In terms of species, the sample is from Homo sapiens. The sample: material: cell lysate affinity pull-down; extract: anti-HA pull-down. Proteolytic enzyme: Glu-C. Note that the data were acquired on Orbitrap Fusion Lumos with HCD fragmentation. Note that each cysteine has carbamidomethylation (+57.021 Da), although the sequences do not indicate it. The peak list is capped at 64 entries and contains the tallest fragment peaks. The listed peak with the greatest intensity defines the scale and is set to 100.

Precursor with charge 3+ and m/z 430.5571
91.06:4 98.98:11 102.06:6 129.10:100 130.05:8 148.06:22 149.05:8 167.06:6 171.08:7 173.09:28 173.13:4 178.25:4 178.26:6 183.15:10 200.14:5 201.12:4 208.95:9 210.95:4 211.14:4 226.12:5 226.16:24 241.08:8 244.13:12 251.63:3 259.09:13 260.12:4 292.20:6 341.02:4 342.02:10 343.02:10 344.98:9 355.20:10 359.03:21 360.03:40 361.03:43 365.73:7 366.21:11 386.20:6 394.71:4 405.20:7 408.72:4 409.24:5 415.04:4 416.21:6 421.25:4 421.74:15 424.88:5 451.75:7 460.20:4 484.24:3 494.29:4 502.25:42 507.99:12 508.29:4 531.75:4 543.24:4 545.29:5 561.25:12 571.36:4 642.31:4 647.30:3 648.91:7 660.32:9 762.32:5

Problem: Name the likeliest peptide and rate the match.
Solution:
#1 KVTTDKDPKEE (confident, 98%)

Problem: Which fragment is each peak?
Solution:
102.06: imm. E
130.05: y1-18
148.06: y1
211.14: b2-17
251.63: y4^2
259.09: y2-18
386.20: b7-17^2
394.71: b7^2
405.20: y3
424.88: p-17^3
484.24: y4-18
502.25: y4
531.75: y9^2
545.29: b5

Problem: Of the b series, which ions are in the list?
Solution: b5 and b7.

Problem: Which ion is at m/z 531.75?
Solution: Peak at m/z 531.75, assigned y9^2: the last 9 residues (TTDKDPKEE), charge 2+.

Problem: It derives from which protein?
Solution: E3 ubiquitin-protein ligase ZFP91 (ZFP91, Q96JP5), residues 118 to 128.

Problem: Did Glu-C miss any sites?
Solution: 1, after E10.